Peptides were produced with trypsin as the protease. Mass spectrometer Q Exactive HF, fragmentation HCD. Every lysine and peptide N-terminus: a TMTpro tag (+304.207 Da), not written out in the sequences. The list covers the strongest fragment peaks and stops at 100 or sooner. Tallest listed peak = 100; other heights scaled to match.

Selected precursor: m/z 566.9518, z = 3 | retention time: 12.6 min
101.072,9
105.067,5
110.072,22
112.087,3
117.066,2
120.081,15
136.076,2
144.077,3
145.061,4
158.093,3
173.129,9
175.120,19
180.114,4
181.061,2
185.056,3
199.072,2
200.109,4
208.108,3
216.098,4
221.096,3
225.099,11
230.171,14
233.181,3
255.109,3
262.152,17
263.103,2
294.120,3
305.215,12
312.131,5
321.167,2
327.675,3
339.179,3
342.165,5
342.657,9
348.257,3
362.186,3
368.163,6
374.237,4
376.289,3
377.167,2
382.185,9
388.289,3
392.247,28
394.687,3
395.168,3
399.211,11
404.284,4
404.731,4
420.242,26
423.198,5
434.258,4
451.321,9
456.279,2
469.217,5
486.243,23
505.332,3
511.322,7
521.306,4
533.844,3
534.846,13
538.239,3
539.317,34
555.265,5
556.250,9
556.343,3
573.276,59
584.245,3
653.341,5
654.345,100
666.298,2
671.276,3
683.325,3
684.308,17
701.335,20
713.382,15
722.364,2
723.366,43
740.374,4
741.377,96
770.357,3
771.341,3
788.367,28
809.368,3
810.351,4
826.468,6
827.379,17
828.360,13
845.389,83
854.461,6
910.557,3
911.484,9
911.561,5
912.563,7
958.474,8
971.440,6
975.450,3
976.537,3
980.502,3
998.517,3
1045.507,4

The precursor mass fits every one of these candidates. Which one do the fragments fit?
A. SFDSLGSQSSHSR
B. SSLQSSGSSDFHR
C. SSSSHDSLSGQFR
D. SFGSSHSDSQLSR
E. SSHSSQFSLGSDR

SFDSLGSQSSHSR, labeled A. Per candidate, the matched b and y ions number 20 for A, 2 for B, 3 for C, 5 for D and 2 for E.

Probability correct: 99%
Peak labels:
* 175.120 = y1
* 262.152 = y2
* 399.211 = y3
* 200.109 = y3^2+
* 486.243 = y4
* 573.276 = y5
* 701.335 = y6
* 788.367 = y7
* 394.687 = y7^2+
* 845.389 = y8
* 423.198 = y8^2+
* 958.474 = y9
* 1045.507 = y10
* 392.247 = b1
* 539.317 = b2
* 654.345 = b3
* 741.377 = b4
* 854.461 = b5
* 911.484 = b6
* 998.517 = b7
* 158.093 = y1-NH3
* 382.185 = y3-NH3
* 469.217 = y4-NH3
* 555.265 = y5-H2O
* 556.250 = y5-NH3
* 683.325 = y6-H2O
* 684.308 = y6-NH3
* 342.165 = y6-H2O^2+
* 342.657 = y6-NH3^2+
* 770.357 = y7-H2O
* 771.341 = y7-NH3
* 827.379 = y8-H2O
* 828.360 = y8-NH3
* 521.306 = b2-H2O
* 723.366 = b4-H2O
* 980.502 = b7-H2O
* 511.322 = a2
* 713.382 = a4
* 826.468 = a5
* 117.066 = int. GS-CO
* 145.061 = int. GS
* 216.098 = int. SQ
* 225.099 = int. SH
* 263.103 = int. FD
* 294.120 = int. SSH-H2O
* 312.131 = int. SSH
* 101.072 = imm Q
* 110.072 = imm H
* 112.087 = imm R-NH3
* 120.081 = imm F
* 305.215 = cleaved tag